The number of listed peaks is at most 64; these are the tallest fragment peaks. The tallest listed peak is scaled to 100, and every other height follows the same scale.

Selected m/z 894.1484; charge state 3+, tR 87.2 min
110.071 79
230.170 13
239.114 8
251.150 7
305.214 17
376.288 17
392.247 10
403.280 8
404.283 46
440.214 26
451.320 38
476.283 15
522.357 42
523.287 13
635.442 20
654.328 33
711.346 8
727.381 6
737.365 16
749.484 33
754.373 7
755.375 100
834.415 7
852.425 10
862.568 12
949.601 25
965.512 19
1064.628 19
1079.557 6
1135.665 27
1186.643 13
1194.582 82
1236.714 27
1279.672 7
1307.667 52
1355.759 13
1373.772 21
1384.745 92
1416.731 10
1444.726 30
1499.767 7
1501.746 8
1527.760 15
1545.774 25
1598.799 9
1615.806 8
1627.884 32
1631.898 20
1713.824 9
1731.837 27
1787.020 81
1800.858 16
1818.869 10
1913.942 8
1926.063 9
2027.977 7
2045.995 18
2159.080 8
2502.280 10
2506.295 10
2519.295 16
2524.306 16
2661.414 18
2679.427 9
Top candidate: [+304.2071]-SMMTPINDLHTADSLNLAK[+304.2071] - 99%
Mods: a TMTpro tag on the N-terminus and a TMTpro tag on K19
Elemental formula: C103[13C]14H196N26[15N]4O36S2
Calculated mass: 2679.4221 Da
Mass error: +0.5 ppm
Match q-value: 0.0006
From protein: Beta-adducin (Add2, Q05764)
Precursor neutral mass: 2679.423 Da
Specificity: one end was not made by the enzyme
Residues the ladder does not order: none
Peak assignments:
  110.071 immonium H
  239.114 internal HT
  251.150 internal LH
  305.214 whole tag
  392.247 b1+
  440.214 internal PIND
  451.320 y1+
  522.357 y2+
  523.287 b2+
  635.442 y3+
  654.328 b3+
  727.381 a4+
  737.365 b4-H2O+
  749.484 y4+
  755.375 b4+
  834.415 b5-H2O+
  852.425 b5+
  862.568 y5+
  949.601 y6+
  965.512 b6+
  1064.628 y7+
  1079.557 b7+
  1135.665 y8+
  1194.582 b8+
  1236.714 y9+
  1279.672 a9+
  1307.667 b9+
  1355.759 y10-H2O+
  1373.772 y10+
  1416.731 a10+
  1444.726 b10+
  1527.760 b11-H2O+
  1545.774 b11+
  1598.799 b12-H2O+
  1713.824 b13-H2O+
  1731.837 b13+
  1800.858 b14-H2O+
  1818.869 b14+
  1913.942 b15-H2O+
  1926.063 y15+
  2027.977 b16-H2O+
  2045.995 b16+
  2159.080 b17+

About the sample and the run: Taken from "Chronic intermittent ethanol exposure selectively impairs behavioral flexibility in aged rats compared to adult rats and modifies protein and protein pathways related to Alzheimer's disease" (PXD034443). The sample was sourced from Rattus norvegicus. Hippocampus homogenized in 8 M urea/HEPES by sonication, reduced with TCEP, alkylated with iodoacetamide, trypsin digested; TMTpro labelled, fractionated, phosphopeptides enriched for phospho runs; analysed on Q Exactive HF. Sample conditions: material: hippocampus; time: young adult (8 weeks old at start); tmt mix: ethanol gavage and water gavage rats; fraction: 6. Digestion of the proteins employed trypsin. Data acquired on Q Exactive HF.